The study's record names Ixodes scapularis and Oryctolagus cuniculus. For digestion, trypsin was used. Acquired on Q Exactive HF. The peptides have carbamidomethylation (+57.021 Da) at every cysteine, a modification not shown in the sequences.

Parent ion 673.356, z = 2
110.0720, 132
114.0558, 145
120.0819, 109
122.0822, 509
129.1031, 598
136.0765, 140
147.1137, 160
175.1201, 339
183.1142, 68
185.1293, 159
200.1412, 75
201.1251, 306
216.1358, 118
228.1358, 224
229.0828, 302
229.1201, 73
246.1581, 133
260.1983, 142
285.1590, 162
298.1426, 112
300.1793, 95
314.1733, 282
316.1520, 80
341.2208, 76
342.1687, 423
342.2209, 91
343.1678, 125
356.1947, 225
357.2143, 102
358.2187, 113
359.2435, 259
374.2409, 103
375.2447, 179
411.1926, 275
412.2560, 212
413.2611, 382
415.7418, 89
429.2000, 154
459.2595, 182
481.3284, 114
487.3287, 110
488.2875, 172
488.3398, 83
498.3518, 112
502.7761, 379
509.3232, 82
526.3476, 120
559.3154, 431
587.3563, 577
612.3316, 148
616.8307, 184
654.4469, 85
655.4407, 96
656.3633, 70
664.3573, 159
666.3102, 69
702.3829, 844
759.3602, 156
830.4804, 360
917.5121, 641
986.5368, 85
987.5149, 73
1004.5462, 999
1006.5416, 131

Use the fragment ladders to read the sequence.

Charge 2+ and m/z 673.356 put the neutral mass of the precursor at 1344.697 Da.

y series, C-terminal residue first, counted from water plus a proton (19.018):
y1 175.1201: +156.1023 = R
y2 246.1581: +71.0380 = A
y3 359.2435: +113.0854 = L/I
y4 488.2875: +129.0440 = E
y5 587.3563: +99.0688 = V
y6 702.3829: +115.0266 = D
y7 830.4804: +128.0975 = K
y8 917.5121: +87.0317 = S
y9 1004.5462: +87.0341 = S
Final y -> MH+: 341.16 = a gap (residues unknown)

For the b series, read from the N-terminus and start from a proton (1.007):
b1 114.0558: +113.0485 = A with the terminal +42.01
b2 229.0828: +115.0270 = D
b3 342.1687: +113.0859 = L/I
b4 429.2000: +87.0313 = S
b? 759.3602: +330.1602 = a gap (residues unknown)

The matching peptide is (+42.01)-ADLSSKDVELAR; 1344.689 Da is its calculated mass. Note that the steps do not separate L from I.

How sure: 0.99
Peak annotations: 114.0558: b1+; 175.1201: y1+; 183.1142: int. LS-H2O; 185.1293: int. LA; 201.1251: int. LS; 216.1358: int. SK; 229.0828: b2+; 229.1201: int. DL; 246.1581: y2+; 298.1426: int. DLS-H2O; 314.1733: a3+; 316.1520: int. DLS; 342.1687: b3+; 359.2435: y3+; 411.1926: b4-H2O+; 415.7418: y7++; 429.2000: b4+; 459.2595: y8++; 488.2875: y4+; 502.7761: y9++; 559.3154: y10++; 587.3563: y5+; 616.8307: y11++; 664.3573: parent-H2O++; 702.3829: y6+; 759.3602: b7+; 830.4804: y7+; 917.5121: y8+; 986.5368: y9-H2O+; 987.5149: y9-NH3+; 1004.5462: y9+